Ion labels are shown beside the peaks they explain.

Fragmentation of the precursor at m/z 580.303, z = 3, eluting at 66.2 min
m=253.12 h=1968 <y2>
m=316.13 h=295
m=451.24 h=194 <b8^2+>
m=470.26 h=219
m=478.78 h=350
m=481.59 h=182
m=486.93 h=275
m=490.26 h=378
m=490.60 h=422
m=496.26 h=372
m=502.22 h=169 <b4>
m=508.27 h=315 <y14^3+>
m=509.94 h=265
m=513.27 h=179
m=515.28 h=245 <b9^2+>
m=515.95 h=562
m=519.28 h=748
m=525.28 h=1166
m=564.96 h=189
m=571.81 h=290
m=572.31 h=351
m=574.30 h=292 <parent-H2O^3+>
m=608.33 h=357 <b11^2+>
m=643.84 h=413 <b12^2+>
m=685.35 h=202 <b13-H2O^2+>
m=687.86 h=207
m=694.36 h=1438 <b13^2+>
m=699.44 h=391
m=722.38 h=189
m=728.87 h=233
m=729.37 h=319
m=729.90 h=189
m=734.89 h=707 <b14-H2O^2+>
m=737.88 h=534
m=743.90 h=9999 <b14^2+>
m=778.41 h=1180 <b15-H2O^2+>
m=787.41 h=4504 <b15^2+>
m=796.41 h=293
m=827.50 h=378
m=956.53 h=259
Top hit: TDRETGKLKGEATVSF
How sure: 0.99
Mods: none; Molecular formula: C74H123N21O27; Calculated mass: 1737.8897 Da; Explained intensity: 70%; Cleavages seen: 9 of 15; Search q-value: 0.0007; Protein match: RNA-binding protein FUS (FUS, P35637); Location: 326-341; Taxon: Homo sapiens; Precursor neutral mass: 1737.887 Da; Residues whose order the peaks leave open: T1-D2, R3-E4, T5-L8, G10-E11

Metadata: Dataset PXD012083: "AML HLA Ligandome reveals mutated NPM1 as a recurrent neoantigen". Organism: Homo sapiens. The experiment did not involve protease digestion of the sample. These are CID spectra.